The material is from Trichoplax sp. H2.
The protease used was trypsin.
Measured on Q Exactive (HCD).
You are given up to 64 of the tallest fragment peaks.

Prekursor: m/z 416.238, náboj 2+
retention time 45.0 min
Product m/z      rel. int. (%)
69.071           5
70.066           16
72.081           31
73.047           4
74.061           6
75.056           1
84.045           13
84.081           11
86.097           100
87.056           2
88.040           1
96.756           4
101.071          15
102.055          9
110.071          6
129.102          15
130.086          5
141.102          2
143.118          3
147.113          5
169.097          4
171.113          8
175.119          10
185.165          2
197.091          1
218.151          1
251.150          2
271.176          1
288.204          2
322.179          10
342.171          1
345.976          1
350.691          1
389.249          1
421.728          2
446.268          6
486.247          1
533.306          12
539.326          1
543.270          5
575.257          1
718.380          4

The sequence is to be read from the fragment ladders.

The precursor's neutral mass is 830.461 Da, given m/z 416.238 and charge 2+.

y series, read from the C-terminus, starting from water plus a proton (19.018):
y1 175.119: +156.101 = R
y2 288.204: +113.085 = L/I
y3 389.249: +101.045 = T
y4 446.268: +57.019 = G
y5 533.306: +87.038 = S
y7 718.380: +185.074 = a gap that may be A + N, or G + Q (this step gives no order)
Delta mass, final y ion to intact peptide (MH+): 113.09 = L/I

These steps get as far as L<185.074>SGTLR, leaving the gaps open. Each L may be isoleucine.

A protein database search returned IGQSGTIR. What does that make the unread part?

185.074: GQ, 185.080 by calculation
The whole peptide comes to 830.461 Da, against 830.461 measured.

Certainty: confident, 99%
Assignments:
mz,ion
74.06,imm. T
84.05,imm. Q-NH3
86.10,imm. L/I
101.07,imm. Q
143.12,a2
171.11,b2
175.12,y1
271.18,a3
288.20,y2
322.18,y6-H2O 2+
350.69,y7-H2O 2+
389.25,y3
446.27,y4
533.31,y5
718.38,y7